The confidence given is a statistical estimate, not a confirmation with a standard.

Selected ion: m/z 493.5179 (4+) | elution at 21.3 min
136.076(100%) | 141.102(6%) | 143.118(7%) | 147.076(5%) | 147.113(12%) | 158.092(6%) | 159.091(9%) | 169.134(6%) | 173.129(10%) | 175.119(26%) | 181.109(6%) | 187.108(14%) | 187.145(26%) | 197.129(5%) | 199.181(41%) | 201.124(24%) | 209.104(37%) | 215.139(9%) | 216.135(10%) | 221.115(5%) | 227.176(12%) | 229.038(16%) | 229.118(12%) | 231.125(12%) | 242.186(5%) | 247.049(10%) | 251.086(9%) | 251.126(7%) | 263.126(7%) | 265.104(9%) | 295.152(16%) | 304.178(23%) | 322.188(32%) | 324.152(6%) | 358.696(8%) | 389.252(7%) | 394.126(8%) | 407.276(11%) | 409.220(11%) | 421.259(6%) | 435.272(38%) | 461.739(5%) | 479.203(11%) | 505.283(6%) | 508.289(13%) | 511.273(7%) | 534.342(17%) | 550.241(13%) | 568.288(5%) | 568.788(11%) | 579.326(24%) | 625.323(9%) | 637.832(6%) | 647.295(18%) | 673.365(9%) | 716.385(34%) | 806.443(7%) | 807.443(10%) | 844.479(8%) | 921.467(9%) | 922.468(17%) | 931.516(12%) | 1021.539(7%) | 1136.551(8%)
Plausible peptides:
1. HALIVYDDLSKHAVAYR, probability 99%
Modified residues: none
Molecular formula: C90H139N25O25
Theoretical neutral mass: 1970.0374 Da
Mass error: +2.6 ppm
Explained intensity: 59%
Cleavages seen: 12 of 16
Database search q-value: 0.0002
Neutral mass: 1970.042 Da
Order taken from the database: H1-A2, D7-L9, A15-Y16
Ion assignments: 136.076 [imm Y], 158.092 [y1-NH3], 173.129 [int LS-CO], 175.119 [y1], 181.109 [a2], 199.181 [int LI-CO], 201.124 [int LS], 209.104 [b2], 216.135 [int SK], 227.176 [int LI], 229.118 [int DL], 304.178 [b3-H2O], 322.188 [b3], 358.696 [y6(2+)], 394.126 [int YDD], 407.276 [a4], 409.220 [y3], 435.272 [b4], 508.289 [y4], 534.342 [b5], 579.326 [y5], 637.832 [y11(2+)], 716.385 [y6], 844.479 [y7], 931.516 [y8]

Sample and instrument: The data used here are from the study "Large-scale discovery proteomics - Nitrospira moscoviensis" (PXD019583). The biological source of the sample is Nitrospira moscoviensis. Sample details: strain: M-1; genome: NZ_CP011801.1; material: cells; medium: NOB mineral salts medium with nitrite; setting: membrane bioreactor, steady state; extract: membrane protein fraction (DDM solubilised). Digestion was done with trypsin. Instrument: Q Exactive.